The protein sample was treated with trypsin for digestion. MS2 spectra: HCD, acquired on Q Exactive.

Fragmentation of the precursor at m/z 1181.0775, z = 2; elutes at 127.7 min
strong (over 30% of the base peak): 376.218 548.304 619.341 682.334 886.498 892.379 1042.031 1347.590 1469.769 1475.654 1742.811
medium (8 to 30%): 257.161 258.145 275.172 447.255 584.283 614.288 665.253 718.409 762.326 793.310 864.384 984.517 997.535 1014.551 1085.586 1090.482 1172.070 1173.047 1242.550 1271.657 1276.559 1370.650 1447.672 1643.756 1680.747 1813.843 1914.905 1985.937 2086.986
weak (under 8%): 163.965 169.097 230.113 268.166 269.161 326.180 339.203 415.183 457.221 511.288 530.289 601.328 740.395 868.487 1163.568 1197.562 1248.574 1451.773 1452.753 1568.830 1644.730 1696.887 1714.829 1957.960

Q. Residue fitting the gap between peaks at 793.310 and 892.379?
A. Between the peaks lies a gap of 99.069, matching valine (V), for which the residue mass is 99.068.

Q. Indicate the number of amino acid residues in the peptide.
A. Residue count: 21.

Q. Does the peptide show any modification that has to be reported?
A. None.

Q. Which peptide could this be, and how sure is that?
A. YDDRDQVPTWAQPAVATATQK, probability 99%

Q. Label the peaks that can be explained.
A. internal-PA = 169.097 | internal-TQ = 230.113 | y2-H2O = 257.161 | y2-NH3 = 258.145 | internal-PAV = 268.166 | y2 = 275.172 | internal-PAVA = 339.203 | y3 = 376.218 | y4 = 447.255 | internal-PAVATA = 511.288 | y5-H2O = 530.289 | y5 = 548.304 | internal-PTWAQ = 584.283 | y6-H2O = 601.328 | y6 = 619.341 | b5 = 665.253 | y7 = 718.409 | b6 = 793.310 | a7 = 864.384 | y9-H2O = 868.487 | y9 = 886.498 | b7 = 892.379 | y18(2+) = 984.517 | y10-NH3 = 997.535 | y10 = 1014.551 | y19(2+) = 1042.031 | y11 = 1085.586 | b9 = 1090.482 | precursor-H2O(2+) = 1172.070 | b10 = 1276.559 | b11 = 1347.590 | y14-H2O = 1451.773 | y14-NH3 = 1452.753 | y14 = 1469.769 | b12 = 1475.654 | y15 = 1568.830 | b14 = 1643.756 | y16 = 1696.887 | b15 = 1742.811 | b16 = 1813.843 | b17 = 1914.905 | b18 = 1985.937 | b19 = 2086.986

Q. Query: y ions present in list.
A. y2, y3, y4, y5, y6, y7, y9, y10, y11, y14, y15, y16, y18 and y19.

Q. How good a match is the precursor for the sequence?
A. A theoretical m/z of 1181.0771 puts the error at +0.3 ppm.